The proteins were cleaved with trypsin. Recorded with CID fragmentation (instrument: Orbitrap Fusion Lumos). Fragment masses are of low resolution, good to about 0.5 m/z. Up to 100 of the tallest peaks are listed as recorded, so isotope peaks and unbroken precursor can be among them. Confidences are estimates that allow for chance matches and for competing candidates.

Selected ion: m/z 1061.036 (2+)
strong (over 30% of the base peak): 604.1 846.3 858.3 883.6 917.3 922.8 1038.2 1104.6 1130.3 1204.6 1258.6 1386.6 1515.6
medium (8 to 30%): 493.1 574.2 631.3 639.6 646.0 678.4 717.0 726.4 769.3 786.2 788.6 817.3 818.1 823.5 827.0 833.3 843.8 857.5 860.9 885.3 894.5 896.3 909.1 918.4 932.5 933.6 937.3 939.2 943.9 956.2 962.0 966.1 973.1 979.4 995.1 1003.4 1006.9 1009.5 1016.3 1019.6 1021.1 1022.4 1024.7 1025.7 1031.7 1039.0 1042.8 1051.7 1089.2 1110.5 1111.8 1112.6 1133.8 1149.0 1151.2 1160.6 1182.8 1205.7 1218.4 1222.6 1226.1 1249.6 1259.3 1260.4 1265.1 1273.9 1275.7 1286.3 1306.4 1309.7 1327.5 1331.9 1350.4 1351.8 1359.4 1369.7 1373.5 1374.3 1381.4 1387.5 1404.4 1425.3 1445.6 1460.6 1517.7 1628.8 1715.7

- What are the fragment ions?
  y5 (604.1); y7 +EI (846.3); y8 +A (917.3); y9 +V (1016.3); y10 +N (1130.3); y11 +Q (1258.6); y12 +Q (1386.6); y13 +E (1515.6); y14 +L (1628.8); y15 +S (1715.7); y15++ (858.3); y16++ +E (922.8); y17++ +L (979.4); b4 (493.1); b10 (1204.6); b12 +AE (1404.4); b13 +I (1517.7); y8 isotope (918.4); b10 isotope (1205.7); y12 isotope (1387.5)

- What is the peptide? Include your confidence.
  1) YLESLEQQNVAEINETIK (very strong, 99%)

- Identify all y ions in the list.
  y5, y7, y8, y9, y10, y11, y12, y13, y14, y15, y16 and y17.

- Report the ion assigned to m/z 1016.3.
  Ion y9 is the peak at m/z 1016.3: the last 9 residues (VAEINETIK), charge 1+.